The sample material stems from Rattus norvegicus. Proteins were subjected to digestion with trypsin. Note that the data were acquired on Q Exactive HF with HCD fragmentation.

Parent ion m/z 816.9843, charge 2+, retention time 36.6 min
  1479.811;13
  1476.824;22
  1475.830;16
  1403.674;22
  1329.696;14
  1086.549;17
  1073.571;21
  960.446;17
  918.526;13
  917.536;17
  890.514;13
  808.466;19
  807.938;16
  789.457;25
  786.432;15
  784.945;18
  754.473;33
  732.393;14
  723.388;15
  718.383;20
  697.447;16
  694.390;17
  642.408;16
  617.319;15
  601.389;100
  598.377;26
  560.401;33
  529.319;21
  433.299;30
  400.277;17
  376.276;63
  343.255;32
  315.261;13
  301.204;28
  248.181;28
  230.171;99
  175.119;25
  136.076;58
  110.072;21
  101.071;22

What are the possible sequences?
[TMT6plex]-AVELTTNDAIK[TMT6plex] [99%]

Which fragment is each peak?
230.171 -> intact tag; 301.204 -> b1; 376.276 -> y1; 400.277 -> b2; 529.319 -> b3; 560.401 -> y3; 642.408 -> b4; 789.457 -> y5; 808.466 -> prec-NH3 2+; 890.514 -> y6; 1073.571 -> b8

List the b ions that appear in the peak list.
b1, b2, b3, b4 and b8.

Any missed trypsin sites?
Count: 0.

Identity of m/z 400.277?
Assignment for m/z 400.277: b2, i.e. the first 2 residues (AV), charge 1+.